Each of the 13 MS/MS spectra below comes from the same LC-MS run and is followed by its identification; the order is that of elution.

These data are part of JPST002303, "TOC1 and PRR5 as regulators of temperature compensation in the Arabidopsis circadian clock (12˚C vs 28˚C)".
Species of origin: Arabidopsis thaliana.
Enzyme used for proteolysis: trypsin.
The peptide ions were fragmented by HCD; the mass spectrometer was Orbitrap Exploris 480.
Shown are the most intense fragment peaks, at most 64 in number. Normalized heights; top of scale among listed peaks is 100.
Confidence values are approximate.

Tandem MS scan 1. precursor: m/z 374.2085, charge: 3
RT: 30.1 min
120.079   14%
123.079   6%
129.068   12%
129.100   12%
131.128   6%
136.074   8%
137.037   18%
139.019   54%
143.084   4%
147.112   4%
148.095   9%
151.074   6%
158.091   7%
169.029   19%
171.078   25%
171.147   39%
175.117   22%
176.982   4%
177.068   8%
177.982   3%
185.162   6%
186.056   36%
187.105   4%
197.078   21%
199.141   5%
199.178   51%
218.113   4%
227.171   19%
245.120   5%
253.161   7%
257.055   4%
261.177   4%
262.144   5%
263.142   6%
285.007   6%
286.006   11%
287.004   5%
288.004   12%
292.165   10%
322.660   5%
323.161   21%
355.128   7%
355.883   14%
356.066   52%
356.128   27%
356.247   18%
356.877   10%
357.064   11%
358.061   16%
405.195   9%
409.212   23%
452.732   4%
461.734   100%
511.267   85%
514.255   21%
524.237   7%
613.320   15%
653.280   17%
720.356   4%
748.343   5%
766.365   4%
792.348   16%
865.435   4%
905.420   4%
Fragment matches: 175.117 (y1 +R) | 262.144 (y2 +S) | 409.212 (y3 +F) | 524.237 (y4 +D) | 653.280 (y5 +E) | 405.195 (y6^2 +R) | 461.734 (y7^2 +I) | 511.267 (y8^2 +V) | 199.141 (b2 +VV) | 158.091 (y1-NH3) | 245.120 (y2-NH3) | 792.348 (y6-NH3) | 905.420 (y7-NH3) | 452.732 (y7-H2O^2) | 171.147 (a2) | 514.255 (internal-IRED) | 120.079 (immonium F)
Rank 1: VVIREDFSR
P(correct): 99%
Calculated mass: 1119.6037 Da
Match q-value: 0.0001

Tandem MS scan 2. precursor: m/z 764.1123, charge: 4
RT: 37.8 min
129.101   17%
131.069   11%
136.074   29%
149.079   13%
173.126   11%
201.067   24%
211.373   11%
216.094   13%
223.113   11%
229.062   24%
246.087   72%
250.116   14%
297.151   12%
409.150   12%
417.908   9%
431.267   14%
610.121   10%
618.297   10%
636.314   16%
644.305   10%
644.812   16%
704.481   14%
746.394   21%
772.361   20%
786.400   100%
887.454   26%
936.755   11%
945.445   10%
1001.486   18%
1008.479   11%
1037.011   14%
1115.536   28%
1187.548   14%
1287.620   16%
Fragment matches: 431.267 (y3 +QRK) | 786.400 (y6 +PEE) | 887.454 (y7 +T) | 1001.486 (y8 +N) | 1115.536 (y9 +N) | 1287.620 (y11 +TA) | 644.305 (y11^2) | 772.361 (y15^2) | 1008.479 (y20^2) | 1037.011 (y21^2 +G) | 936.755 (y28^3) | 246.087 (b2 +MN) | 409.150 (b3 +Y) | 129.101 (y1-H2O) | 229.062 (b2-NH3) | 216.094 (internal-NT) | 136.074 (immonium Y)
Rank 1: MNYGASLEDGKSGSIGGAATANNTPEEQRK
P(correct): 90%
Calculated mass: 3052.4156 Da
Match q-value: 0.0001

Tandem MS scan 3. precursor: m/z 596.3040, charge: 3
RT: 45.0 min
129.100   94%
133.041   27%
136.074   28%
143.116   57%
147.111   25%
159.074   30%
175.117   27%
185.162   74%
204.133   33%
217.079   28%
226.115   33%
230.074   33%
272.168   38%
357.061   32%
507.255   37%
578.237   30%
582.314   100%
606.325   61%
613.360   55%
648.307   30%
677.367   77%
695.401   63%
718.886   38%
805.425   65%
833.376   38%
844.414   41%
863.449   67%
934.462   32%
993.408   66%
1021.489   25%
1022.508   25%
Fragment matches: 147.111 (y1 +K) | 204.133 (y2 +G) | 648.307 (y6) | 833.376 (y8 +AN) | 993.408 (y9 +C(cam)) | 582.314 (b5) | 695.401 (b6 +I) | 129.100 (y1-H2O) | 226.115 (b2-H2O) | 133.041 (immonium C(cam))
Rank 1: KDLPQIVC(cam)ANC(cam)NGLGK
P(correct): 90%
Calculated mass: 1785.8866 Da
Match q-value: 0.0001

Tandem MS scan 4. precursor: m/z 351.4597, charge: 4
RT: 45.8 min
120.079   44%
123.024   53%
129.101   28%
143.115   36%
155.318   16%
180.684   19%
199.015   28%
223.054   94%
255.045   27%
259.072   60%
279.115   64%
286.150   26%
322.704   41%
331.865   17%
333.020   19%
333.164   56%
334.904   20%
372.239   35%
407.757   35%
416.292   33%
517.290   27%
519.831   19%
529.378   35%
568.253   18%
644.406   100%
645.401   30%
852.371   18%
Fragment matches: 416.292 (y3 +LRK) | 529.378 (y4 +I) | 644.406 (y5 +D) | 322.704 (y5^2) | 372.239 (y6^2 +V) | 407.757 (y7^2 +A) | 129.101 (y1-H2O) | 286.150 (b5-H2O^2) | 120.079 (immonium F)
Rank 1: NKFQAAVDILRK
P(correct): 90%
Calculated mass: 1401.8092 Da
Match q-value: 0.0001

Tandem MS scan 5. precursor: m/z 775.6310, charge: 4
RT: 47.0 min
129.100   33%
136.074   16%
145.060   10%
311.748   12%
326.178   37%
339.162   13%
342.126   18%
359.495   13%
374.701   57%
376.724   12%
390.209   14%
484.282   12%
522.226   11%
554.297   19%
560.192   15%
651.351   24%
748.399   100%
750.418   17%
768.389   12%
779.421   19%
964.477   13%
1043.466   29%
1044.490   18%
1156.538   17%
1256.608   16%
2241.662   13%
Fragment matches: 554.297 (y5) | 651.351 (y6 +P) | 326.178 (y6^2) | 748.399 (y7 +P) | 374.701 (y7^2) | 964.477 (y9 +SE) | 484.282 (b5) | 1043.466 (b10) | 522.226 (b10^2) | 1156.538 (b11 +I) | 136.074 (immonium Y)
Rank 1: KNVAASQDDNIVLM(ox)NQYNTSEPPPNAPR
P(correct): 90%
Calculated mass: 3098.4727 Da
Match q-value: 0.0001

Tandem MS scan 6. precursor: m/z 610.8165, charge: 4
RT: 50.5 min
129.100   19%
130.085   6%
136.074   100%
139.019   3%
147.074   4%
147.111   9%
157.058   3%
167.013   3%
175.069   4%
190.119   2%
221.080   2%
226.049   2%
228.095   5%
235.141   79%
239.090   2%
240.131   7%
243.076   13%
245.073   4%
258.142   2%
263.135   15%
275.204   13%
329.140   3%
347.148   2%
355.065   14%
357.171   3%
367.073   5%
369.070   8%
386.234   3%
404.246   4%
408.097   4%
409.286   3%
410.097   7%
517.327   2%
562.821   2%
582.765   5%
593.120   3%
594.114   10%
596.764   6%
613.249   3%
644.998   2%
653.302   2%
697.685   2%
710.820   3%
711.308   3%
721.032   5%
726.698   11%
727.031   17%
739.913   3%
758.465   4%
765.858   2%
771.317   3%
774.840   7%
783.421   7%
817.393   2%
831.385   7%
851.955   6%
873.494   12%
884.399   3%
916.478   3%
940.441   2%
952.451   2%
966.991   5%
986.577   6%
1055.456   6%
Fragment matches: 147.111 (y1 +K) | 275.204 (y2 +K) | 404.246 (y3 +E) | 517.327 (y4 +I) | 758.465 (y6 +QL) | 873.494 (y7 +D) | 986.577 (y8 +I) | 739.913 (y13^2) | 783.421 (y14^2 +S) | 851.955 (y15^2 +H) | 916.478 (y16^2 +E) | 966.991 (y17^2 +T) | 644.998 (y17^3) | 697.685 (y19^3 +SA) | 726.698 (y20^3 +S) | 263.135 (b2 +YV) | 129.100 (y1-H2O) | 130.085 (y1-NH3) | 386.234 (y3-H2O) | 235.141 (a2) | 147.074 (internal-SS-CO) | 157.058 (internal-SS-H2O) | 175.069 (internal-SS) | 240.131 (internal-EK-H2O) | 258.142 (internal-EK) | 347.148 (internal-SSAT) | 357.171 (internal-IDQ) | 136.074 (immonium Y) | 727.031 (y20^3 isotope)
Rank 1: YVSSATEHSAIGNHIDQLIEKK
P(correct): 99%
Calculated mass: 2439.2394 Da
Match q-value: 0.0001

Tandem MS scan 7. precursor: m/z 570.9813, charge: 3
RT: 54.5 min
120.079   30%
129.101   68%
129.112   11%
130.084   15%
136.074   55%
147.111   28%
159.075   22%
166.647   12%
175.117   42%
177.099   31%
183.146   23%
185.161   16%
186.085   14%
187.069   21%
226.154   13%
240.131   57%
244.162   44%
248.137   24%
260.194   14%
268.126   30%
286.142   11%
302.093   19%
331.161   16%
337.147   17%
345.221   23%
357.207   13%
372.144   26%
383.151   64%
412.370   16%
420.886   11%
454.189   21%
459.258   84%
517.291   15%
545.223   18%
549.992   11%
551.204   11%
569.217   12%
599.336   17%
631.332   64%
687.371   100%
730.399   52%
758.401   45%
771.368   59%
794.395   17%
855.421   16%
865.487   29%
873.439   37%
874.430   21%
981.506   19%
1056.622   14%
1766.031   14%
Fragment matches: 147.111 (y1 +K) | 260.194 (y2 +L) | 517.291 (y5 +ADA) | 631.332 (y6 +N) | 730.399 (y7 +V) | 357.207 (b3 +VKE) | 599.336 (b5 +IE) | 981.506 (b9) | 129.101 (y1-H2O) | 130.084 (y1-NH3)
Rank 1: VKEIEGDPLVNADALK
P(correct): 90%
Calculated mass: 1709.9200 Da
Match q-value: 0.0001

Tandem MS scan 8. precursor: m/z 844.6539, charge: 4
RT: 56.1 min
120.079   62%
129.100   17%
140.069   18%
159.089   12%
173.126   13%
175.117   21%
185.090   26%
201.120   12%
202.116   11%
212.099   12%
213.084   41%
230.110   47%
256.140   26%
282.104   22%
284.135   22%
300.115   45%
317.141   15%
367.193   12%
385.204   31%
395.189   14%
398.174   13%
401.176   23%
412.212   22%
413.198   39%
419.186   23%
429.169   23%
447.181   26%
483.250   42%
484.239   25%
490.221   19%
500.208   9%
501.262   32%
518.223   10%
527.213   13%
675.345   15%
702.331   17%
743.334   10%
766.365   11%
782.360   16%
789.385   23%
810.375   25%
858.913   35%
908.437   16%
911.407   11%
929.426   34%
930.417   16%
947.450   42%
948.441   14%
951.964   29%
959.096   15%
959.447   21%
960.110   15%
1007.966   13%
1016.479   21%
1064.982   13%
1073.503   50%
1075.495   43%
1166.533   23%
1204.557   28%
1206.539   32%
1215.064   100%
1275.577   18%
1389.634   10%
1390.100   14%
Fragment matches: 175.117 (y1 +R) | 675.345 (y6) | 789.385 (y7 +N) | 395.189 (y7^2) | 1075.495 (y11) | 1204.557 (y12 +E) | 1275.577 (y13 +A) | 766.365 (y15^2 +QK) | 858.913 (y17^2 +GQ) | 908.437 (y18^2 +V) | 951.964 (y19^2 +S) | 1016.479 (y20^2 +E) | 1073.503 (y21^2 +N) | 1166.533 (y22^2 +W) | 810.375 (y23^3 +P) | 1389.634 (y26^2 +DSF) | 959.096 (y27^3 +P) | 230.110 (b2 +QT) | 317.141 (b3 +S) | 501.262 (b5 +LA) | 947.450 (b9) | 1215.064 (b23^2) | 1007.966 (y20-NH3^2) | 1064.982 (y21-NH3^2) | 212.099 (b2-H2O) | 213.084 (b2-NH3) | 300.115 (b3-NH3) | 412.212 (b4-H2O) | 413.198 (b4-NH3) | 483.250 (b5-H2O) | 484.239 (b5-NH3) | 782.360 (b8-H2O) | 929.426 (b9-H2O) | 930.417 (b9-NH3) | 1206.539 (b23-NH3^2) | 202.116 (a2) | 173.126 (internal-SL-CO) | 201.120 (internal-SL) | 256.140 (internal-PW-CO) | 284.135 (internal-PW) | 447.181 (internal-PDSF) | 120.079 (immonium F) | 159.089 (immonium W)
Rank 1: QTSLAPDSFPWNESVGQQKAEGASANNSNGKR
P(correct): 90%
Calculated mass: 3374.5876 Da
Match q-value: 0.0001

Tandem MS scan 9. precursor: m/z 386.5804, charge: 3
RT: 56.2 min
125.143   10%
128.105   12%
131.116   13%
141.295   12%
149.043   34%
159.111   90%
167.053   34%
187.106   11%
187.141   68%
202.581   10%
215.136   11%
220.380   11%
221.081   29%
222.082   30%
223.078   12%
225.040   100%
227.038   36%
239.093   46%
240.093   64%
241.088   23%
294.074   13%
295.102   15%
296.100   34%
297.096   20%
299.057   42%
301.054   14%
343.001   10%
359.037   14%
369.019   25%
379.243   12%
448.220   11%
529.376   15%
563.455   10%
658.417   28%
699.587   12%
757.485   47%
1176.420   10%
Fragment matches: 529.376 (y4) | 658.417 (y5 +E) | 757.485 (y6 +V) | 379.243 (y6^2) | 187.106 (b2 +SV) | 159.111 (a2)
Rank 1: SVTIVELIKR
P(correct): 90%
Calculated mass: 1156.7180 Da
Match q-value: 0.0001

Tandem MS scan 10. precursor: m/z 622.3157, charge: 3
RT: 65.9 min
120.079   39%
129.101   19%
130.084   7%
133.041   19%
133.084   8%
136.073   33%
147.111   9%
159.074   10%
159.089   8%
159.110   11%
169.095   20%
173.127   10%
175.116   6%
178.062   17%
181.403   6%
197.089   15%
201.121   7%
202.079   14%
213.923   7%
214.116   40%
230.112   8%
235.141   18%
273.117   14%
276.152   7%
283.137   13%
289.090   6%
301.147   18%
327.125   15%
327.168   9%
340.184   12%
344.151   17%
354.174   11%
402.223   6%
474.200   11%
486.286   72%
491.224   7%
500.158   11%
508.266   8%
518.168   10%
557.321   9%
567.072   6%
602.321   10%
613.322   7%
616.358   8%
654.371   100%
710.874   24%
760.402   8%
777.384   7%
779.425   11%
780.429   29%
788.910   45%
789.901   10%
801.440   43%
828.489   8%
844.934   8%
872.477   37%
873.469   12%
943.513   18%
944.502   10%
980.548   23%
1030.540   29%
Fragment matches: 175.116 (y1 +R) | 602.321 (y5) | 828.489 (y7 +LL) | 943.513 (y8 +D) | 710.874 (y12^2) | 760.402 (y13^2 +V) | 788.910 (y14^2 +G) | 289.090 (b2 +C(cam)Q) | 133.041 (a1) | 136.073 (immonium Y)
Rank 1: C(cam)QGVGTRYDLLNELAR
P(correct): 90%
Calculated mass: 1863.9261 Da
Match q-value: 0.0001

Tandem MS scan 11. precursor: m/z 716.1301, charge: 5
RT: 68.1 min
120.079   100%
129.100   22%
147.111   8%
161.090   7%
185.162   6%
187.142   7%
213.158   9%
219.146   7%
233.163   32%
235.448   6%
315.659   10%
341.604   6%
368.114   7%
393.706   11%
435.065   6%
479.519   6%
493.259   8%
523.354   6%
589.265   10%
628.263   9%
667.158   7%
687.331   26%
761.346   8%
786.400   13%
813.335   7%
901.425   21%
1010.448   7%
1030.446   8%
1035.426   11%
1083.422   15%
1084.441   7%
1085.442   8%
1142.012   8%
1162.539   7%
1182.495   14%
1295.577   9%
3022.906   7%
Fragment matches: 147.111 (y1 +K) | 493.259 (y5) | 315.659 (y6^2 +H) | 687.331 (y7 +G) | 786.400 (y8 +V) | 393.706 (y8^2) | 901.425 (y9 +D) | 589.265 (y11^2 +FE) | 761.346 (y22^3) | 628.263 (b5) | 1083.422 (b10) | 1182.495 (b11 +V) | 1295.577 (b12 +I) | 129.100 (y1-H2O) | 233.163 (a2) | 185.162 (internal-VI-CO) | 213.158 (internal-VI) | 368.114 (internal-DDH) | 120.079 (immonium F)
Rank 1: FLDDHPGGDEVILTSTGKDATDDFEDVGHSSTAK
P(correct): 90%
Calculated mass: 3575.6176 Da
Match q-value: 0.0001

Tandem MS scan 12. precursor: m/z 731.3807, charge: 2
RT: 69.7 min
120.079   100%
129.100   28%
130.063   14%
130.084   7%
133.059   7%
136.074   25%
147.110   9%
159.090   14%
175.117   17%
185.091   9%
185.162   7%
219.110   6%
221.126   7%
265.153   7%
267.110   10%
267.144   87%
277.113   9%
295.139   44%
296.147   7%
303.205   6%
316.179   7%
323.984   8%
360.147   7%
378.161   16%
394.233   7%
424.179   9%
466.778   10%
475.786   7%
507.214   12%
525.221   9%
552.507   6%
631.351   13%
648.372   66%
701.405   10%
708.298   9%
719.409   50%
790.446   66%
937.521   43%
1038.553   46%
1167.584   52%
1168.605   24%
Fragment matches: 175.117 (y1 +R) | 303.205 (y2 +K) | 648.372 (y5 +PFT) | 719.409 (y6 +A) | 790.446 (y7 +A) | 937.521 (y8 +F) | 1038.553 (y9 +T) | 1167.584 (y10 +E) | 295.139 (b2 +FF) | 424.179 (b3 +E) | 525.221 (b4 +T) | 631.351 (y5-NH3) | 701.405 (y6-H2O) | 507.214 (b4-H2O) | 267.144 (a2) | 219.110 (internal-FA) | 277.113 (internal-FE) | 360.147 (internal-FET-H2O) | 378.161 (internal-FET) | 120.079 (immonium F)
Rank 1: FFETFAAPFTKR
P(correct): 99%
Calculated mass: 1460.7452 Da
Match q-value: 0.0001

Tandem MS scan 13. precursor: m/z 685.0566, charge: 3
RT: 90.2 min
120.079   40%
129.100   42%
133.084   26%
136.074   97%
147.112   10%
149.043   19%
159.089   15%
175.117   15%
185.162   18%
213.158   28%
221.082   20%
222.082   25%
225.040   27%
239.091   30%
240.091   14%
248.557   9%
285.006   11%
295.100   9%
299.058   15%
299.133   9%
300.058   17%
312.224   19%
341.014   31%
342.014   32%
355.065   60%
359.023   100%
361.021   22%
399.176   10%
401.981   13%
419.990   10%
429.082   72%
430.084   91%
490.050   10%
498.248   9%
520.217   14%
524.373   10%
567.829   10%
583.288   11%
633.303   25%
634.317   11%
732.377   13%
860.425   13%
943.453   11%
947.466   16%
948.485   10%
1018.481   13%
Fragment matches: 175.117 (y1 +R) | 520.217 (y4 +ANC(cam)) | 633.303 (y5 +L) | 732.377 (y6 +V) | 860.425 (y7 +Q) | 947.466 (y8 +S) | 1018.481 (y9 +A) | 213.158 (b2 +VI) | 312.224 (b3 +V) | 524.373 (b5 +LV) | 185.162 (a2)
Rank 1: VIVLVPTAELASQVLANC(cam)R
P(correct): 90%
Calculated mass: 2052.1401 Da
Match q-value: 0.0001